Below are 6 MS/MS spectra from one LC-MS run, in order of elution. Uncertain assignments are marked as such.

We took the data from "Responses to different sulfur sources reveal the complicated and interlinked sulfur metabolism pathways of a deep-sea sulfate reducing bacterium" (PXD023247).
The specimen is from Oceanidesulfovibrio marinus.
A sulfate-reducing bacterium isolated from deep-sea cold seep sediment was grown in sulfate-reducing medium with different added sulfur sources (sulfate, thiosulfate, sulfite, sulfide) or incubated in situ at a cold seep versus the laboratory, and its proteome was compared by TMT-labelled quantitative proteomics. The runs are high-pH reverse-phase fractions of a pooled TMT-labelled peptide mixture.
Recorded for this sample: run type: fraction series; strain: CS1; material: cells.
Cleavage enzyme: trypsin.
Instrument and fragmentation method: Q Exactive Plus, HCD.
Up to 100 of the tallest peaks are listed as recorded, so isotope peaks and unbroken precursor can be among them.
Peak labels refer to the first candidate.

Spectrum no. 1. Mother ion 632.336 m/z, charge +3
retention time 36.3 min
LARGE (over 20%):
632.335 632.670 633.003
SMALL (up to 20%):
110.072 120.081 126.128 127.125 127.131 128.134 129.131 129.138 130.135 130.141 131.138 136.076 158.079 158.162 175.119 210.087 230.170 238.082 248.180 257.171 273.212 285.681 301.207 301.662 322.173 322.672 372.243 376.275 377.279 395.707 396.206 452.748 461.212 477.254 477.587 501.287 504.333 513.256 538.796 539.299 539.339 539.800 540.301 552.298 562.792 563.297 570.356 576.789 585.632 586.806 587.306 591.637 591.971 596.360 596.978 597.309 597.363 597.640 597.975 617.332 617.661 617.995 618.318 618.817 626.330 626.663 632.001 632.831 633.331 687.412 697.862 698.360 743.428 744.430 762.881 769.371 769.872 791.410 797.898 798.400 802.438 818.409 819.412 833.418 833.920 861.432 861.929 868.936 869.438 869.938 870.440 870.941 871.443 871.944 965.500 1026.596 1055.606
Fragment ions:
m/z 376.275: y1+ +K[+229.1629]
m/z 539.339: y2+ +Y
m/z 596.360: y3+ +G
m/z 743.428: y4+ +F
m/z 1055.606: y8+
m/z 697.862: y11++ +TTD[+21.9819]
m/z 797.898: y13++ +AE
m/z 301.207: b1+ +[+229.1629]-A
m/z 372.243: b2+ +A
m/z 501.287: b3+ +E
m/z 273.212: a1+
m/z 626.330: prec-H2O+++
m/z 632.335: prec+++
m/z 120.081: imm F
m/z 136.076: imm Y
m/z 230.170: tag ion
m/z 126.128: tag reporter
m/z 127.125: tag reporter
m/z 127.131: tag reporter
m/z 128.134: tag reporter
m/z 129.131: tag reporter
m/z 129.138: tag reporter
m/z 130.135: tag reporter
m/z 130.141: tag reporter
m/z 131.138: tag reporter
m/z 377.279: y1+ isotope
m/z 597.363: y3+ isotope
m/z 626.663: prec-H2O+++ isotope
m/z 632.670: prec+++ isotope
m/z 633.003: prec+++ 2nd isotope
m/z 698.360: y11++ isotope
m/z 744.430: y4+ isotope
m/z 798.400: y13++ isotope
Best match: [+229.1629]-AAETTDGGVVFGYK[+229.1629], carrying a sodium ion in place of a proton (+21.982 Da) at an undetermined site
Match confidence: fairly high
Protein's organism: Oceanidesulfovibrio marinus

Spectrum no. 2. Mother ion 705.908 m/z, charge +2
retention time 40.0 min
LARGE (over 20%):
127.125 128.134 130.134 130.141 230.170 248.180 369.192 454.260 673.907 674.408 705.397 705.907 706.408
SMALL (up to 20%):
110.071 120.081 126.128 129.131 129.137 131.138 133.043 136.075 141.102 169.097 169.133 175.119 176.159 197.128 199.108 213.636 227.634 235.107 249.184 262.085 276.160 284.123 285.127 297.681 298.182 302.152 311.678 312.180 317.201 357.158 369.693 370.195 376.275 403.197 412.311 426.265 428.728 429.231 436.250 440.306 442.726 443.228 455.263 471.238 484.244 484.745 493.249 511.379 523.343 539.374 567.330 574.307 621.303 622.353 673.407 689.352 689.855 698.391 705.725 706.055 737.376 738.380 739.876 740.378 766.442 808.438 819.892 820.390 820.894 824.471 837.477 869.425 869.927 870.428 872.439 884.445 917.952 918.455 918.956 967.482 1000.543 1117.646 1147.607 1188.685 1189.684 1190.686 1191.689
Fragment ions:
m/z 376.275: y1+ +K[+229.1629]
m/z 523.343: y2+ +F
m/z 872.439: y5+ +SM[+15.9949]D
m/z 440.306: b2+ +[+229.1629]-PL
m/z 539.374: b3+ +V
m/z 808.438: y5-CH4SO+
m/z 824.471: b6-CH4SO+
m/z 412.311: a2+
m/z 511.379: a3+
m/z 673.907: prec-CH4SO++
m/z 705.907: prec++
m/z 120.081: imm F
m/z 230.170: tag ion
m/z 126.128: tag reporter
m/z 127.125: tag reporter
m/z 128.134: tag reporter
m/z 129.131: tag reporter
m/z 129.137: tag reporter
m/z 130.134: tag reporter
m/z 130.141: tag reporter
m/z 131.138: tag reporter
m/z 674.408: prec-CH4SO++ isotope
m/z 706.408: prec++ isotope
Best match: [+229.1629]-PLVSM[+15.9949]DFK[+229.1629]
Match confidence: low

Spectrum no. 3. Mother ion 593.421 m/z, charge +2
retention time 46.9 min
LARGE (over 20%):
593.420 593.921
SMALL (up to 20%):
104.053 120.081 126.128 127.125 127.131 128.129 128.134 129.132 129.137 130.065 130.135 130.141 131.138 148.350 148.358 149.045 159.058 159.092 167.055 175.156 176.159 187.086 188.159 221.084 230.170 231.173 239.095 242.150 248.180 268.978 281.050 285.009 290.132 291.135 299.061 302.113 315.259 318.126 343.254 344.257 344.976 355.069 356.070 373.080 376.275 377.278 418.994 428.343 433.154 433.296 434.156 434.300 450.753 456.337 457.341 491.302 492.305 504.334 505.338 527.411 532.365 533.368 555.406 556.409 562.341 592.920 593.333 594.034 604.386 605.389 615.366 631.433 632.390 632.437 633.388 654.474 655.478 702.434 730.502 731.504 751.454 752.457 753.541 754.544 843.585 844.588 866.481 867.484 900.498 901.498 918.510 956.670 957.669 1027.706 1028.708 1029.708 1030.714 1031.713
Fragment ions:
m/z 376.275: y1+ +K[+229.1629]
m/z 433.296: y2+ +G
m/z 532.365: y3+ +V
m/z 631.433: y4+ +V
m/z 730.502: y5+ +V
m/z 843.585: y6+ +L
m/z 343.254: b1+ +[+229.1629]-L
m/z 456.337: b2+ +L
m/z 555.406: b3+ +V
m/z 654.474: b4+ +V
m/z 753.541: b5+ +V
m/z 315.259: a1+
m/z 428.343: a2+
m/z 527.411: a3+
m/z 593.420: prec++
m/z 230.170: tag ion
m/z 126.128: tag reporter
m/z 127.125: tag reporter
m/z 127.131: tag reporter
m/z 128.129: tag reporter
m/z 128.134: tag reporter
m/z 129.132: tag reporter
m/z 129.137: tag reporter
m/z 130.135: tag reporter
m/z 130.141: tag reporter
m/z 131.138: tag reporter
m/z 231.173: tag ion isotope
m/z 344.257: b1+ isotope
m/z 377.278: y1+ isotope
m/z 434.300: y2+ isotope
m/z 457.341: b2+ isotope
m/z 533.368: y3+ isotope
m/z 556.409: b3+ isotope
m/z 593.921: prec++ isotope
m/z 632.437: y4+ isotope
m/z 655.478: b4+ isotope
m/z 731.504: y5+ isotope
m/z 754.544: b5+ isotope
m/z 844.588: y6+ isotope
Best match: [+229.1629]-LLVVVGK[+229.1629]
Match confidence: high
Molecular formula: C51[13C]8H106N10[15N]2O12

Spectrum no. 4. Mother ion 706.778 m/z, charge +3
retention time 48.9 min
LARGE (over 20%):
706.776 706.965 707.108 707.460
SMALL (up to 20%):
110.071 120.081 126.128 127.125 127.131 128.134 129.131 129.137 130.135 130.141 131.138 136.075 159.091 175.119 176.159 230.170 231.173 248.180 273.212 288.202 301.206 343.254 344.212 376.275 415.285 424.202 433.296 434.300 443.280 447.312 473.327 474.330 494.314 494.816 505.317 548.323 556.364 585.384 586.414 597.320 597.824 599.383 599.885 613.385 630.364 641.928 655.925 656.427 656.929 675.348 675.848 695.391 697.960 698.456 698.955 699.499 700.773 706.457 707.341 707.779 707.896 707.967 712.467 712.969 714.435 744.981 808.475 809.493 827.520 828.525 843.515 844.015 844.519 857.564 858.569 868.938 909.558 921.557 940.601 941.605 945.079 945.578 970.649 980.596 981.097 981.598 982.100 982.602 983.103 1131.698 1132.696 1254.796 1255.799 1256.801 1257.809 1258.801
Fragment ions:
m/z 376.275: y1+ +K[+229.1629]
m/z 433.296: y2+ +G
m/z 548.323: y3+ +D
m/z 695.391: y4+ +F
m/z 808.475: y5+ +L
m/z 921.557: y6+ +L
m/z 1131.698: y8+ +PL
m/z 744.981: y9++ +K[+229.1629]
m/z 809.493: y10++ +E
m/z 909.558: y12++ +TV
m/z 301.206: b1+ +[+229.1629]-A
m/z 630.364: b4+ +TVE
m/z 494.314: b5++ +K[+229.1629]
m/z 599.383: b7++ +PL
m/z 655.925: b8++ +L
m/z 712.467: b9++ +L
m/z 843.515: b11++ +FD
m/z 415.285: y2-H2O+
m/z 273.212: a1+
m/z 473.327: a3+
m/z 700.773: prec-H2O+++
m/z 706.776: prec+++
m/z 120.081: imm F
m/z 230.170: tag ion
m/z 126.128: tag reporter
m/z 127.125: tag reporter
m/z 127.131: tag reporter
m/z 128.134: tag reporter
m/z 129.131: tag reporter
m/z 129.137: tag reporter
m/z 130.135: tag reporter
m/z 130.141: tag reporter
m/z 131.138: tag reporter
m/z 231.173: tag ion isotope
m/z 434.300: y2+ isotope
m/z 474.330: a3+ isotope
m/z 494.816: b5++ isotope
m/z 599.885: b7++ isotope
m/z 656.427: b8++ isotope
m/z 656.929: b8++ 2nd isotope
m/z 707.108: prec+++ isotope
m/z 712.969: b9++ isotope
m/z 844.015: b11++ isotope
m/z 844.519: b11++ 2nd isotope
m/z 1132.696: y8+ isotope
Best match: [+229.1629]-ATVEK[+229.1629]PLLLFDGK[+229.1629]
Match confidence: high
Molecular formula: C91[13C]12H171N18[15N]3O25

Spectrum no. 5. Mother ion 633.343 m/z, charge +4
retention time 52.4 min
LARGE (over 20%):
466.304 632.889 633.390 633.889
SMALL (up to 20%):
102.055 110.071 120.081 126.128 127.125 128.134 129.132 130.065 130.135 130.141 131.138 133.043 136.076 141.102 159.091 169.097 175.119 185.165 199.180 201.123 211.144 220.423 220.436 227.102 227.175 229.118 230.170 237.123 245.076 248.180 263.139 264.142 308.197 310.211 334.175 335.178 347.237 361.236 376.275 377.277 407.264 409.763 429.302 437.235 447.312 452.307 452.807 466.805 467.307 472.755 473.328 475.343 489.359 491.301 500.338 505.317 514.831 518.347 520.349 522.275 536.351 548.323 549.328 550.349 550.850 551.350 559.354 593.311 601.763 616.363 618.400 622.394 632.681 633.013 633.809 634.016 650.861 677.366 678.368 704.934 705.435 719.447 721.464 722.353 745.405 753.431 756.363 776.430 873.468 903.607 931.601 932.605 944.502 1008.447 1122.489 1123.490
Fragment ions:
m/z 376.275: y1+ +K[+229.1629]
m/z 491.301: y2+ +D
m/z 548.323: y3+ +G
m/z 677.366: y4+ +E
m/z 776.430: y5+ +V
m/z 704.934: y11++
m/z 522.275: b2+ +[+229.1629]-YE
m/z 593.311: b3+ +A
m/z 722.353: b4+ +E
m/z 1008.447: b7+ +NN[+0.9840]G
m/z 1122.489: b8+ +N
m/z 308.197: internal PPL
m/z 310.211: internal PLV
m/z 407.264: internal PPLV
m/z 520.349: internal PPLVI
m/z 102.055: imm E
m/z 136.076: imm Y
m/z 230.170: tag ion
m/z 126.128: tag reporter
m/z 127.125: tag reporter
m/z 128.134: tag reporter
m/z 129.132: tag reporter
m/z 130.135: tag reporter
m/z 130.141: tag reporter
m/z 131.138: tag reporter
m/z 377.277: y1+ isotope
m/z 549.328: y3+ isotope
m/z 678.368: y4+ isotope
m/z 705.435: y11++ isotope
m/z 1123.490: b8+ isotope
Best match: [+229.1629]-YEAENN[+0.9840]GNPPLVILVEGDK[+229.1629]
Match confidence: fairly high
Molecular formula: C107[13C]8H182N24[15N]2O37; Protein's organism: Oceanidesulfovibrio marinus

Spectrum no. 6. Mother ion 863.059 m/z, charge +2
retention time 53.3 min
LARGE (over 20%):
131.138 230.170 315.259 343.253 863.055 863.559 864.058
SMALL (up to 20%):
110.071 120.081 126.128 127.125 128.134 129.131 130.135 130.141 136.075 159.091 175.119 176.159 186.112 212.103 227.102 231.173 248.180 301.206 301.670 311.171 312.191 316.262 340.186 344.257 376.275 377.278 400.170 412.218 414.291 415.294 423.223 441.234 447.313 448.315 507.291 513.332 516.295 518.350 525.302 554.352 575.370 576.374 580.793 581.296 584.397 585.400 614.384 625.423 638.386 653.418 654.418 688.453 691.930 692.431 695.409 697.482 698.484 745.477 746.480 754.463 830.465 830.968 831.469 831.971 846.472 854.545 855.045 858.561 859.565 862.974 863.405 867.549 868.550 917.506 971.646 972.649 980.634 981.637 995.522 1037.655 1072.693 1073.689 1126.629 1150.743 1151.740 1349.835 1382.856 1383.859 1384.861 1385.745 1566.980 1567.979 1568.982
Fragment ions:
m/z 376.275: y1+ +K[+229.1629]
m/z 447.313: y2+ +A
m/z 518.350: y3+ +A
m/z 575.370: y4+ +G
m/z 688.453: y5+ +I
m/z 745.477: y6+ +G
m/z 858.561: y7+ +I
m/z 971.646: y8+ +L
m/z 1072.693: y9+ +T
m/z 1382.856: y12+ +PNV
m/z 691.930: y12++
m/z 343.253: b1+ +[+229.1629]-I
m/z 554.352: b3+ +PN
m/z 653.418: b4+ +V
m/z 754.463: b5+ +T
m/z 867.549: b6+ +L
m/z 980.634: b7+ +I
m/z 1037.655: b8+ +G
m/z 1150.743: b9+ +I
m/z 1349.835: b12+ +GAA
m/z 315.259: a1+
m/z 625.423: a4+
m/z 854.545: prec-NH3++
m/z 863.055: prec++
m/z 212.103: internal PN
m/z 311.171: internal PNV
m/z 412.218: internal PNVT
m/z 525.302: internal PNVTL
m/z 638.386: internal PNVTLI
m/z 230.170: tag ion
m/z 126.128: tag reporter
m/z 127.125: tag reporter
m/z 128.134: tag reporter
m/z 129.131: tag reporter
m/z 130.135: tag reporter
m/z 130.141: tag reporter
m/z 131.138: tag reporter
m/z 231.173: tag ion isotope
m/z 316.262: a1+ isotope
m/z 344.257: b1+ isotope
m/z 377.278: y1+ isotope
m/z 448.315: y2+ isotope
m/z 576.374: y4+ isotope
m/z 654.418: b4+ isotope
m/z 692.431: y12++ isotope
m/z 746.480: y6+ isotope
m/z 855.045: prec-NH3++ isotope
m/z 859.565: y7+ isotope
m/z 863.559: prec++ isotope
m/z 864.058: prec++ 2nd isotope
m/z 868.550: b6+ isotope
m/z 972.649: y8+ isotope
m/z 981.637: b7+ isotope
m/z 1073.689: y9+ isotope
m/z 1151.740: b9+ isotope
m/z 1383.859: y12+ isotope
m/z 1384.861: y12+ 2nd isotope
Best match: [+229.1629]-IPNVTLIGIGAAK[+229.1629]
Match confidence: high
Molecular formula: C74[13C]8H143N17[15N]2O20; Protein's organism: Oceanidesulfovibrio marinus